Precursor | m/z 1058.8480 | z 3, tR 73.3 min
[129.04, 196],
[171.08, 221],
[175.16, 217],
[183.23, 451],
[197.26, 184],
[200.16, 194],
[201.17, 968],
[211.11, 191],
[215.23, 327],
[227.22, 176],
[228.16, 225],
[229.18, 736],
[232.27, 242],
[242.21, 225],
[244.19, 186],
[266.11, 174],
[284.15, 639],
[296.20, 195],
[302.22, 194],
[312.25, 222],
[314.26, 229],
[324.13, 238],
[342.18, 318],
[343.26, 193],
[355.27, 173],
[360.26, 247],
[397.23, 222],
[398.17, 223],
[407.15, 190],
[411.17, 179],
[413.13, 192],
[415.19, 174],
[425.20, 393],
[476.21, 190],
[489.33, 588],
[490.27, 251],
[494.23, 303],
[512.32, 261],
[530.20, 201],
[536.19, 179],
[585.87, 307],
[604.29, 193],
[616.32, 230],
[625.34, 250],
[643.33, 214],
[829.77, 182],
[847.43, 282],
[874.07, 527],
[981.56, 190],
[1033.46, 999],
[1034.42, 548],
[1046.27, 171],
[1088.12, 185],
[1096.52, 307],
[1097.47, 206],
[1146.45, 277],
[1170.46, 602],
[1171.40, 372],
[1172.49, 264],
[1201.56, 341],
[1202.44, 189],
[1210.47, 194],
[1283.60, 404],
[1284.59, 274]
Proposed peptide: EVLTSLLQVTEC(+57.02)GSVAGFLHGENEDEKGR (very high, 99%)
Chemical formula: C134H216N38O49S
Theoretical neutral mass: 3173.5299 Da
Explained intensity: 58%
Residues the ladder does not order: E1-V2, T4-S5, C12-S14, V15-F18, G21-E22, N23-E24
Marked peaks:
[129.04, 196] unknown,
[171.08, 221] unknown,
[175.16, 217] y1+,
[183.23, 451] unknown,
[197.26, 184] unknown,
[200.16, 194] unknown,
[201.17, 968] a2+,
[211.11, 191] b2-H2O+,
[215.23, 327] unknown,
[227.22, 176] unknown,
[228.16, 225] unknown,
[229.18, 736] b2+,
[232.27, 242] y2+,
[242.21, 225] unknown,
[244.19, 186] unknown,
[266.11, 174] unknown,
[284.15, 639] unknown,
[296.20, 195] unknown,
[302.22, 194] unknown,
[312.25, 222] unknown,
[314.26, 229] a3+,
[324.13, 238] b3-H2O+,
[342.18, 318] b3+,
[343.26, 193] unknown,
[355.27, 173] unknown,
[360.26, 247] y3+,
[397.23, 222] unknown,
[398.17, 223] unknown,
[407.15, 190] unknown,
[411.17, 179] unknown,
[413.13, 192] unknown,
[415.19, 174] unknown,
[425.20, 393] b4-H2O+,
[476.21, 190] unknown,
[489.33, 588] y4+,
[490.27, 251] y4+ 13C,
[494.23, 303] unknown,
[512.32, 261] b5-H2O+,
[530.20, 201] b5+,
[536.19, 179] unknown,
[585.87, 307] y10++,
[604.29, 193] y5+,
[616.32, 230] unknown,
[625.34, 250] b6-H2O+,
[643.33, 214] b6+,
[829.77, 182] y15++,
[847.43, 282] y7+,
[874.07, 527] unknown,
[981.56, 190] y18++,
[1033.46, 999] y9+,
[1034.42, 548] y9+ 13C,
[1046.27, 171] y19++,
[1088.12, 185] unknown,
[1096.52, 307] y20++,
[1097.47, 206] unknown,
[1146.45, 277] y21++,
[1170.46, 602] y10+,
[1171.40, 372] y10+ 13C,
[1172.49, 264] unknown,
[1201.56, 341] unknown,
[1202.44, 189] unknown,
[1210.47, 194] y22++,
[1283.60, 404] y11+,
[1284.59, 274] y11+ 13C

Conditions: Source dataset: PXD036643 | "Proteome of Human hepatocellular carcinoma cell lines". The specimen is from Homo sapiens. Proteomic profiling of nine commonly used hepatocellular carcinoma cell lines, with each cell line's digest fractionated by high-pH reversed-phase chromatography into six fractions and analysed by data-dependent LC-MS/MS. The aim is a proteome overview of the cell lines and a spectral library for DIA quantification. The runs here are the six fractions of one replicate of the HCCLM3 cell line. Sample conditions: run type: fraction series; strain: HCCLM3; material: cultured cells; health: hepatocellular carcinoma; medium: DMEM with 10% fetal bovine serum; extract: whole-cell lysate tryptic peptides, high-pH reversed-phase fractionated; fraction: 6. Proteins were digested with trypsin. The spectra come from Q Exactive HF, and fragmentation was by HCD. Fragment masses are of low resolution, good to about 0.5 m/z.